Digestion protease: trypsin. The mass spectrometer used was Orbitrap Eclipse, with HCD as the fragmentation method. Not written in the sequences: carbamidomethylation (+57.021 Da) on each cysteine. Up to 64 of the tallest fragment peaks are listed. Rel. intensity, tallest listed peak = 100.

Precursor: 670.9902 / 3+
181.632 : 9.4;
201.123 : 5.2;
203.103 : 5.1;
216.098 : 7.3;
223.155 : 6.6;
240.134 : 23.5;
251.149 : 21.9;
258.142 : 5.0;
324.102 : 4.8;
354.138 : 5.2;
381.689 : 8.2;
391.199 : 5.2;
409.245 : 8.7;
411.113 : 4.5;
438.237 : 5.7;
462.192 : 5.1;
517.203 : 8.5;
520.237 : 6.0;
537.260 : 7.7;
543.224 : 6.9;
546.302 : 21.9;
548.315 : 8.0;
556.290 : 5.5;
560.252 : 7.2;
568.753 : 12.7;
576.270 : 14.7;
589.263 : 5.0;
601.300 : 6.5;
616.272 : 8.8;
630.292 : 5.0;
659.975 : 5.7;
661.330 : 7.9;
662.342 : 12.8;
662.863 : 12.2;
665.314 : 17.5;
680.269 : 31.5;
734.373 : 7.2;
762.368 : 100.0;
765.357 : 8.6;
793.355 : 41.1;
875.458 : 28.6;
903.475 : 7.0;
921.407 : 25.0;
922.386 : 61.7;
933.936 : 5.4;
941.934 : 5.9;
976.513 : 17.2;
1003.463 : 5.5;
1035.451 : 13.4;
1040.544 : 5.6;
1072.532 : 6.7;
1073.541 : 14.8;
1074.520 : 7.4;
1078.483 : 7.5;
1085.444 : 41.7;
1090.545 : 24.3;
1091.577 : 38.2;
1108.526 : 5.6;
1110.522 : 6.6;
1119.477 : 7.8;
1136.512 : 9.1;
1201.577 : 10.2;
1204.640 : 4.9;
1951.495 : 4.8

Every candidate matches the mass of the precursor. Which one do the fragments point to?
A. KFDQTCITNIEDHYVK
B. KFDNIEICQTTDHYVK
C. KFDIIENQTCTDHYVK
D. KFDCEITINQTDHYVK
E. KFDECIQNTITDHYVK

Answer E: KFDECIQNTITDHYVK. Matched b and y ions: 6 for A, 8 for B, 8 for C, 9 for D and 18 for E.

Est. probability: 99%
Ion assignments: y3 +YVK = 409.245; y4 +H = 546.302; y5 +D = 661.330; y6 +T = 762.368; y6++ = 381.689; y7 +I = 875.458; y7++ = 438.237; y8 +T = 976.513; y9 +N = 1090.545; y15++ = 941.934; b3 +KFD = 391.199; b4 +E = 520.237; b5 +C = 680.269; b6 +I = 793.355; b7 +Q = 921.407; b8 +N = 1035.451; b9 +T = 1136.512; b9++ = 568.753; y9-H2O = 1072.532; y9-NH3 = 1073.541; y9-NH3++ = 537.260; y10-NH3 = 1201.577; y10-NH3++ = 601.300; b9-NH3 = 1119.477; b9-NH3++ = 560.252; a6 = 765.357; precursor-NH3+++ = 665.314; internal NT = 216.098; internal TDH = 354.138; internal TDHY = 517.203